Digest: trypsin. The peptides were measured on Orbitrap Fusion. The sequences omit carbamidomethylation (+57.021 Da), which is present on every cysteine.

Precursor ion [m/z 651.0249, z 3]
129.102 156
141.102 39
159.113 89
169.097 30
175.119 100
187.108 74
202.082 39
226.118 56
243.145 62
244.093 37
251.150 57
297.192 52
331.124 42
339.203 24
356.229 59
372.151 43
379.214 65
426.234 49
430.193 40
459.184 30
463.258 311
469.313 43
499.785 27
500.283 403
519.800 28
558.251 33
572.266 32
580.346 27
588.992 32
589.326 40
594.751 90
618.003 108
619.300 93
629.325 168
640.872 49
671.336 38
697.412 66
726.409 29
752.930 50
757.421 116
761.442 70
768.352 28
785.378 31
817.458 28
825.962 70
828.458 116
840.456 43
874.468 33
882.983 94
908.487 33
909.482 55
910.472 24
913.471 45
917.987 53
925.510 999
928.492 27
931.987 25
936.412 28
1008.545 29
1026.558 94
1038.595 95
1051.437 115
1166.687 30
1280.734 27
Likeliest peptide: VSNEQLNKIPAKEPVER
Match confidence: 0.99
Modified residues: none; Chemical formula: C84H143N25O28; Calculated mass: 1950.0534 Da; Intensity explained: 81%; Bonds covered: 14 of 16; Residues the ladder does not order: P14-E16
Peaks accounted for:
129.102 156 ?
141.102 39 ?
159.113 89 a2
169.097 30 b2-H2O
175.119 100 y1
187.108 74 b2
202.082 39 int(SN)
226.118 56 ?
243.145 62 int(NK)
244.093 37 int(NE)
251.150 57 ?
297.192 52 int(PAK)
331.124 42 int(SNE)
339.203 24 ?
356.229 59 int(LNK)
372.151 43 int(NEQ)
379.214 65 y6++
426.234 49 int(PAKE)
430.193 40 b4
459.184 30 int(SNEQ)
463.258 311 y8++
469.313 43 int(LNKI)
499.785 27 ?
500.283 403 y4
519.800 28 y9++
558.251 33 b5
572.266 32 ?
580.346 27 ?
588.992 32 y15+++
589.326 40 y15+++ M+1
594.751 90 ?
618.003 108 y16+++
619.300 93 ?
629.325 168 y5
640.872 49 y11++
671.336 38 b6
697.412 66 y12++
726.409 29 ?
752.930 50 y13-NH3++
757.421 116 y6
761.442 70 y13++
768.352 28 b7-NH3
785.378 31 b7
817.458 28 ?
825.962 70 y14++
828.458 116 y7
840.456 43 ?
874.468 33 y15-NH3++
882.983 94 y15++
908.487 33 y8-NH3
909.482 55 ?
910.472 24 ?
913.471 45 b8
917.987 53 y16-NH3++
925.510 999 y8
928.492 27 ?
931.987 25 ?
936.412 28 ?
1008.545 29 b9-H2O
1026.558 94 b9
1038.595 95 y9
1051.437 115 ?
1166.687 30 y10
1280.734 27 y11